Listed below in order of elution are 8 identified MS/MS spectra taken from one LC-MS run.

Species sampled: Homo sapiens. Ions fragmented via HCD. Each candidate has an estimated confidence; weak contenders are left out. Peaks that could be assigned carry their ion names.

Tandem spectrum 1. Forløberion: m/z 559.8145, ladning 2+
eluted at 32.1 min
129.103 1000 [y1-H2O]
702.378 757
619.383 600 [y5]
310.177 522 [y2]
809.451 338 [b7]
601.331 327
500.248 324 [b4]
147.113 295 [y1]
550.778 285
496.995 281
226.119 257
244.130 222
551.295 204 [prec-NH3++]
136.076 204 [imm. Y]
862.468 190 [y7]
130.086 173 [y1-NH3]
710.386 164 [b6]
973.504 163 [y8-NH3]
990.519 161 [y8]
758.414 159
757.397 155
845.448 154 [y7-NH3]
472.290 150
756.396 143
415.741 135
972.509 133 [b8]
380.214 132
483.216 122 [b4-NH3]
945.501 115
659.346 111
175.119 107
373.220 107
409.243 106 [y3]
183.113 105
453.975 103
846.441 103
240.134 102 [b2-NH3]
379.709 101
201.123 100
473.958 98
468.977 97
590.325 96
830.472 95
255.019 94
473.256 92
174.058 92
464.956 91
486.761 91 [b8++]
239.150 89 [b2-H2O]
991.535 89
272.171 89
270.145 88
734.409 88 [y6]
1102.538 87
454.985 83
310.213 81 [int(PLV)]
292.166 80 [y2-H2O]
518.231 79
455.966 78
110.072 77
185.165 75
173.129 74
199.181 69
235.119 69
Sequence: KQQDPLVYK
Confidence: 0.99
Modified residues: none
Protein's organism: Homo sapiens

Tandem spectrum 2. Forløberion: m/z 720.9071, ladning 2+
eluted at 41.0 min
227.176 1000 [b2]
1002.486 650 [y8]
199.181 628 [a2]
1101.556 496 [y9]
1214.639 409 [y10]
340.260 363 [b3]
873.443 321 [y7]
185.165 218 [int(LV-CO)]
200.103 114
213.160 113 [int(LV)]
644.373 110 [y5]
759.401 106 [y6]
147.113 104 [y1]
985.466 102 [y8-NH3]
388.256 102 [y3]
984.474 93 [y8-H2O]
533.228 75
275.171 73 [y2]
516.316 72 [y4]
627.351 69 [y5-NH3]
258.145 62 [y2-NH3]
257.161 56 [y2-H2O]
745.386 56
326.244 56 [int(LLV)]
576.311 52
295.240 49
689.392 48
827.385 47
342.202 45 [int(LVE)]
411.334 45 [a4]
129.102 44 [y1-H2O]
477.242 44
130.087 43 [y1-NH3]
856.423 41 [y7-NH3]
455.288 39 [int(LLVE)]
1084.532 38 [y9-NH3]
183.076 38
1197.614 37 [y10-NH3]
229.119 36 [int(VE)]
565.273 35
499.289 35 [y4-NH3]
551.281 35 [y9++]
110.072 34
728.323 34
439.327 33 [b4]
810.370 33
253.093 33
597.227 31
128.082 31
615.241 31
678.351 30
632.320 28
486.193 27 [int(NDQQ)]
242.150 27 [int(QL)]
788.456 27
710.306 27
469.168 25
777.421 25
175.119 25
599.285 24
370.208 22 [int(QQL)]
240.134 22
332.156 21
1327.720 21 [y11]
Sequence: ILLVENDQQLQK
Confidence: 0.99
Modified residues: none
Protein's organism: Homo sapiens

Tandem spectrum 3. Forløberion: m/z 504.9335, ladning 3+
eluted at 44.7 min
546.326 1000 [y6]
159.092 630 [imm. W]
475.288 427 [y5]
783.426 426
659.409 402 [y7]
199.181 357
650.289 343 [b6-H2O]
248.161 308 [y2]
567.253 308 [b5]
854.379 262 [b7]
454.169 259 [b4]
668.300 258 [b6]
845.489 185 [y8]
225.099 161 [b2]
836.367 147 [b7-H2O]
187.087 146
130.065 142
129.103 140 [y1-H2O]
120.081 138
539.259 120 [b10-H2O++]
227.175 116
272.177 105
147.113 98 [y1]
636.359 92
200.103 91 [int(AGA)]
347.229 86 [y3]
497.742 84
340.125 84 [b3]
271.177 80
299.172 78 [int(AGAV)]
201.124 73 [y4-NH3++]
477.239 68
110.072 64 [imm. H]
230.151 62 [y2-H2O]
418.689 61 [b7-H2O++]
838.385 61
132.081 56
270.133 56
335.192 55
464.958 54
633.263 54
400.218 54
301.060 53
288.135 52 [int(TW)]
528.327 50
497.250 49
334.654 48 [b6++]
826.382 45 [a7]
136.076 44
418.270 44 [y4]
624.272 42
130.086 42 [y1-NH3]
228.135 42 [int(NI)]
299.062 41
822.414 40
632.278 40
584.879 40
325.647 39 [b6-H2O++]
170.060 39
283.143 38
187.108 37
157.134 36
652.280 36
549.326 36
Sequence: SHDNITWIAGAVTK
Confidence: 0.99
Modified residues: none
Protein's organism: Homo sapiens

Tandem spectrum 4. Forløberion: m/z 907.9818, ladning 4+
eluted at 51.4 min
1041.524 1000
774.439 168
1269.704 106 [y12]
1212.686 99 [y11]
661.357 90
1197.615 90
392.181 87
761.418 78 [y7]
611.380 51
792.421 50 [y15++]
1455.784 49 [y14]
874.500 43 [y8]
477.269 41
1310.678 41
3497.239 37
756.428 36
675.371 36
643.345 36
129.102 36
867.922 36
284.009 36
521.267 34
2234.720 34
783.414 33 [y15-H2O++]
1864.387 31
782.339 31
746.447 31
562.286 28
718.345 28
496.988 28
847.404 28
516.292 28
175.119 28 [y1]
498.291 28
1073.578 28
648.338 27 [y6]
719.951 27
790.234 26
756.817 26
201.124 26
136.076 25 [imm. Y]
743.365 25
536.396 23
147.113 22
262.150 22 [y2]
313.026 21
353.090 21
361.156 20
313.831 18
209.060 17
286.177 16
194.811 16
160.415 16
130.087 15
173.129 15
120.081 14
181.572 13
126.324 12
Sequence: [+42.0106]-PLSDAYLSGMPAKRRKTMQGEGPQLLLSEAVSR
Confidence: 0.90
Modified residues: acetylation on the N-terminus
Protein's organism: Homo sapiens

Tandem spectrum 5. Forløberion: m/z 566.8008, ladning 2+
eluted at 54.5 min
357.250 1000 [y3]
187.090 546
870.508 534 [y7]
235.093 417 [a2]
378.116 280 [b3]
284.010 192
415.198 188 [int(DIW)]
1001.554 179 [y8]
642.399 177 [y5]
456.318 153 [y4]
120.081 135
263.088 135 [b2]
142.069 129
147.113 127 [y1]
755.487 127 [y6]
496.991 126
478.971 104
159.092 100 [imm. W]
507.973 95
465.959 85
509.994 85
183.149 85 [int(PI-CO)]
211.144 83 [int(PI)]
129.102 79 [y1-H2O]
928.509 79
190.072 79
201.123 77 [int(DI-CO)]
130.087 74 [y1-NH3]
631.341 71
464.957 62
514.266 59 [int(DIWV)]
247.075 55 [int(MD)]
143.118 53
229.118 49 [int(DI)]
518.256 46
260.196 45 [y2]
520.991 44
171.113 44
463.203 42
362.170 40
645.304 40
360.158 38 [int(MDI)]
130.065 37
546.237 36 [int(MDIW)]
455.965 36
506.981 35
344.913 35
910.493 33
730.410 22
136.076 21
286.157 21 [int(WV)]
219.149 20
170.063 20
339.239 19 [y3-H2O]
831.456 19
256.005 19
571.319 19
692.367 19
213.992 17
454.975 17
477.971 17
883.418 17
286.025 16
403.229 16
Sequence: MMDIWVPIK
Confidence: 0.99
Modified residues: none
Protein's organism: Homo sapiens

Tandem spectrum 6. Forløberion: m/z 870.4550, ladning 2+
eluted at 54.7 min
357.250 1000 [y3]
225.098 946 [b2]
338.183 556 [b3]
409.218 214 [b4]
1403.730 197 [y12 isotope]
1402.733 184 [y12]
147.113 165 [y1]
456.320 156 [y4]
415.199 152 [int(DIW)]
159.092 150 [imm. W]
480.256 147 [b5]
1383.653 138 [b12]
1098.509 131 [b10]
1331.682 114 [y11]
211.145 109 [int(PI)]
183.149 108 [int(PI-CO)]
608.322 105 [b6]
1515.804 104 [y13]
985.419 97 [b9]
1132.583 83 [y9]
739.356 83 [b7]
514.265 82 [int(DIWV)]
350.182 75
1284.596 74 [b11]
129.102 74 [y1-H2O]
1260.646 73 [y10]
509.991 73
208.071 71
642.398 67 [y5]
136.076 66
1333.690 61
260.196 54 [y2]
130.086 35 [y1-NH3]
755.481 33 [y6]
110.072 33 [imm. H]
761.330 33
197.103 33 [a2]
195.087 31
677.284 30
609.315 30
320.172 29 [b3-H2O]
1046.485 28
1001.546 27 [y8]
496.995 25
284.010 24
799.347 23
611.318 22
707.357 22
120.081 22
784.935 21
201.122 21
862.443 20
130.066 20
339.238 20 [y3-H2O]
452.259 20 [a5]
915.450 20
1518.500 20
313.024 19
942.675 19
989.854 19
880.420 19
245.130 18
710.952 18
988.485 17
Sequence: SHIAAQMMDIWVPIK
Confidence: 0.99
Modified residues: none
Protein's organism: Homo sapiens

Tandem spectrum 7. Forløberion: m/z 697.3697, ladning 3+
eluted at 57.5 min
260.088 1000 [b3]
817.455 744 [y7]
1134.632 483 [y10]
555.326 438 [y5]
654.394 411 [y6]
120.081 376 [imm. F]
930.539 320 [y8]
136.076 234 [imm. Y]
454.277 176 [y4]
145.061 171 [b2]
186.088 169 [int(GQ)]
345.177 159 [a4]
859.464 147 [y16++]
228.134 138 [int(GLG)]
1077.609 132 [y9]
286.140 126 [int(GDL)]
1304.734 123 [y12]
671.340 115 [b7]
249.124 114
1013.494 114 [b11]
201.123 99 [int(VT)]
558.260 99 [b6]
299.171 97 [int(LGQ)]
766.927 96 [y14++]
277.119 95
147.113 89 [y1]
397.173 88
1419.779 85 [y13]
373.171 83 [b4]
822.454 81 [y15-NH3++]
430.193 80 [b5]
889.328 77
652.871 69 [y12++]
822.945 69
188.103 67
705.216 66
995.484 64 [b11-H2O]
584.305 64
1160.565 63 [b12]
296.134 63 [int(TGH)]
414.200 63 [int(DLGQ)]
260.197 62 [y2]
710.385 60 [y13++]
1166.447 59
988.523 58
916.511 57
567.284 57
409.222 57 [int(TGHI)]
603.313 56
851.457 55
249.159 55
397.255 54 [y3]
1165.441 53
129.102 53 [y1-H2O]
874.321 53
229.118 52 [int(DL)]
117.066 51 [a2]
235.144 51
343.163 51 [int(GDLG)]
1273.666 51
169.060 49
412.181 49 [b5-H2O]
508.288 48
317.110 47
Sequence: SGDLGQLDGLGFLYVTGHIK
Confidence: 0.99
Modified residues: none
Protein's organism: Homo sapiens

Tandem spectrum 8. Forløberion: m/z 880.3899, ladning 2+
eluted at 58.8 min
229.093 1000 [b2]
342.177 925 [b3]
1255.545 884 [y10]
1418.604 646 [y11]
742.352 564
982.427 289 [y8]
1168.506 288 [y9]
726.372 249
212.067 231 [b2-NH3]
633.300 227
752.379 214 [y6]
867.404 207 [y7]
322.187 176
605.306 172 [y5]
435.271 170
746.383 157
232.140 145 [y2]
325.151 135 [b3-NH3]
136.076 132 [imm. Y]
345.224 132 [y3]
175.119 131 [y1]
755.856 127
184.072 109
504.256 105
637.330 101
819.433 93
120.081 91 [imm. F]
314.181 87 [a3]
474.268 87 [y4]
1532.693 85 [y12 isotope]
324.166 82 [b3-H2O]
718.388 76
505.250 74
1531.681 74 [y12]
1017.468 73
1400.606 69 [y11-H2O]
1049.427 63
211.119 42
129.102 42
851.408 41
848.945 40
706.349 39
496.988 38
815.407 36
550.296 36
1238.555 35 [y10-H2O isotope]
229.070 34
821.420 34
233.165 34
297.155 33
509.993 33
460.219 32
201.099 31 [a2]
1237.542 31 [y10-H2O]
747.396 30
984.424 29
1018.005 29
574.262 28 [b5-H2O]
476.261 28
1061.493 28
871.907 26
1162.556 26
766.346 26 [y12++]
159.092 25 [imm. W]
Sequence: NNLYSWDDFMELGR
Confidence: 0.99
Modified residues: none
Protein's organism: Homo sapiens